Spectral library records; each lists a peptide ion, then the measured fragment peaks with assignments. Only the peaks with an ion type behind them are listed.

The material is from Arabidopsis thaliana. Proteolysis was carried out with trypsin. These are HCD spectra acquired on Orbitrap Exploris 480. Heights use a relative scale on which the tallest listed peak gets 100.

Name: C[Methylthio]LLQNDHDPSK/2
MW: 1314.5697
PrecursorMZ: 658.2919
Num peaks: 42
122.0095 3 a1
129.1025 10 y1-18
130.0865 9 y1-17
147.1131 16 y1
185.0926 5 internal PS
216.1347 4 y2-18
234.1454 16 y2
235.0939 100 a2
242.1504 10 internal LQ
253.0939 7 internal DH
263.0890 60 b2
313.1874 5 y3-18
331.1983 68 y3
367.1366 2 internal NDH
368.1206 5 internal DHD
376.1731 6 b3
446.2258 10 y4
461.7052 6 y8-18^2
462.1979 8 y8-17^2
470.7111 5 y8^2
471.2202 3 internal LQND
482.1640 19 internal NDHD
518.7436 2 y9-17^2
527.2527 18 y9^2
583.2846 18 y5
583.7954 4 y10^2
649.7844 3 prec-17^2
698.3123 8 y6
733.3027 2 b6
794.3453 3 y7-18
795.3313 5 y7-17
812.3552 30 y7
842.3624 2 a7
870.3607 3 b7
922.4048 9 y8-18
923.3884 26 y8-17
940.4139 22 y8
968.3641 6 b8-17
985.3886 22 b8
1035.4889 4 y9-18
1036.4790 4 y9-17
1053.4978 31 y9
How sure: 0.99